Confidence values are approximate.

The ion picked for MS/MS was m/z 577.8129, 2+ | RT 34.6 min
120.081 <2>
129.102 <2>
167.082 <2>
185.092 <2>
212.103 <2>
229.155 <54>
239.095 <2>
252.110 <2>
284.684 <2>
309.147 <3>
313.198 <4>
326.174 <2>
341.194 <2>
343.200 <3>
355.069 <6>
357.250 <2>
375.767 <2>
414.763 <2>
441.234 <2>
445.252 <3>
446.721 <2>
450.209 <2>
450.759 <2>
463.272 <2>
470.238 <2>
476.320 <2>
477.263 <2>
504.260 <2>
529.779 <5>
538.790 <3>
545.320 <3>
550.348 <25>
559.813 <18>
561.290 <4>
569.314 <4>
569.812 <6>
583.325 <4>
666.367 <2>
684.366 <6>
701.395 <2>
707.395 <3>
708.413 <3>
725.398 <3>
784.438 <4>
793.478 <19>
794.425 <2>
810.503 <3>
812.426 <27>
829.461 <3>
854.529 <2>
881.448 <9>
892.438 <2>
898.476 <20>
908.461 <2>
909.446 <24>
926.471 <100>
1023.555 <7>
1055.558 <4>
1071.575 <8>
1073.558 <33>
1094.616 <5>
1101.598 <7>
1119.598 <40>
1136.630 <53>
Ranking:
1. SPRELTQNPL, high, 99%
Molecular formula: C49H83N15O17 | Matched intensity: 46% | Backbone bonds with an ion: 7 of 9 | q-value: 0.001 | Source protein: 6-phosphofructo-2-kinase/fructose-2,6-bisphosphatase 4 (PFKFB4, Q16877) | Location: 3-12 | Measured neutral mass: 1153.611 Da
Peak assignments: 926.47: b8, 229.16: y2, 812.43: b7, 909.45: b8-NH3, 898.48: a8, 684.37: b6, 583.33: b5, 784.44: a7, 313.20: a3, 343.20: y3, 725.40: PRELTQ internal, 326.17: y3-NH3, 212.10: NP internal, 470.24: b4, 794.43: b7-H2O, 666.37: b6-H2O, 167.08: b2-H2O, 341.19: b3, 908.46: b8-H2O, 185.09: b2, 477.26: y8-NH3++

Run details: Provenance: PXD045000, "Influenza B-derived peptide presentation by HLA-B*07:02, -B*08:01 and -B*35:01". Source species: Homo sapiens. No protease digestion was performed before the peptides were measured. Instrument = Q Exactive.